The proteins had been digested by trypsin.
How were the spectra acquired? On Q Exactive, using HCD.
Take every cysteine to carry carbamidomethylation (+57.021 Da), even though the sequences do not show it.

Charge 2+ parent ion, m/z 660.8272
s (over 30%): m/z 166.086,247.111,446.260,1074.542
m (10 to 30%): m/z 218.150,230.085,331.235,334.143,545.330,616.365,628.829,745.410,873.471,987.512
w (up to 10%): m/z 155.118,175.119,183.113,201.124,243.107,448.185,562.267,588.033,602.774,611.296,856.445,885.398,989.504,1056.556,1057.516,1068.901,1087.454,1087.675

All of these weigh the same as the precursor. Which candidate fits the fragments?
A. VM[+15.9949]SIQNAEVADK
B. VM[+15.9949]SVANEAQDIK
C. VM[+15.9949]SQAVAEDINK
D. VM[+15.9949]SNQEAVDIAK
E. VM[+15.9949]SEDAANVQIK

D; VM[+15.9949]SNQEAVDIAK. Compare the matched b and y ions: 5 for A, 5 for B, 5 for C, 13 for D and 5 for E.

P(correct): 0.99
Peak annotations: 183.113 (b2-CH4SO); 201.124 (y2-NH3); 218.150 (y2); 243.107 (internal NQ); 247.111 (b2); 331.235 (y3); 334.143 (b3); 446.260 (y4); 448.185 (b4); 545.330 (y5); 602.774 (y11-NH3^2); 611.296 (y11^2); 616.365 (y6); 628.829 (precursor-CH4SO^2); 745.410 (y7); 856.445 (y8-NH3); 873.471 (y8); 987.512 (y9); 1057.516 (y10-NH3); 1074.542 (y10)